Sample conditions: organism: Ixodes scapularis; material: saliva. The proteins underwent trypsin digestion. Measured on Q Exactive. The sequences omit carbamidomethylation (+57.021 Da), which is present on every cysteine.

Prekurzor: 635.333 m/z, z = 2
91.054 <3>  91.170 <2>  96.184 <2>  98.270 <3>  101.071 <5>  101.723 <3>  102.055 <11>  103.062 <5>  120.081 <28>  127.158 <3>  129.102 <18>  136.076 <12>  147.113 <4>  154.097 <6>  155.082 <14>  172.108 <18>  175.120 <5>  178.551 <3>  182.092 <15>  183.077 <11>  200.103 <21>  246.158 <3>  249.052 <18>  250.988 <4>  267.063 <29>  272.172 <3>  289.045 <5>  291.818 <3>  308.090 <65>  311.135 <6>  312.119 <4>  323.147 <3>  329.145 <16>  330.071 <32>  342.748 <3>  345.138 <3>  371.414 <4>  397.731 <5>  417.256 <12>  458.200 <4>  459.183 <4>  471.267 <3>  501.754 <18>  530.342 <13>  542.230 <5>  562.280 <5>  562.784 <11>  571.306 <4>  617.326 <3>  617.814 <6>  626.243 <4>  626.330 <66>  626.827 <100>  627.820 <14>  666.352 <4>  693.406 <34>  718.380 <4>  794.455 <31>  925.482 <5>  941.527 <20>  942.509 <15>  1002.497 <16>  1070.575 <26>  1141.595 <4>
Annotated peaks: 147.113 [y1+], 417.256 [y3+], 530.342 [y4+], 693.406 [y5+], 794.455 [y6+], 397.731 [y6++], 941.527 [y7+], 471.267 [y7++], 1070.575 [y8+], 1141.595 [y9+], 571.306 [y9++], 200.103 [b2+], 329.145 [b3+], 562.280 [b9++], 129.102 [y1-H2O+], 562.784 [y9-NH3++], 182.092 [b2-H2O+], 183.077 [b2-NH3+], 311.135 [b3-H2O+], 312.119 [b3-NH3+], 458.200 [b4-H2O+], 459.183 [b4-NH3+], 101.071 [a1+], 172.108 [a2+], 626.330 [prec-H2O++], 626.827 [prec-NH3++], 102.055 [E immonium], 120.081 [F immonium], 136.076 [Y immonium]
First choice: QAEFTYINRK
Estimated confidence: 99%
Elemental formula: C57H88N16O17
Theoretical neutral mass: 1268.6513 Da
Matched intensity: 62%
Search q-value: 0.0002
Protein: Hemelipoglycoprotein, putative (IscW_ISCW021709, B7Q406)
Protein positions: 864-873
Species: Ixodes scapularis
Measured neutral mass: 1268.651 Da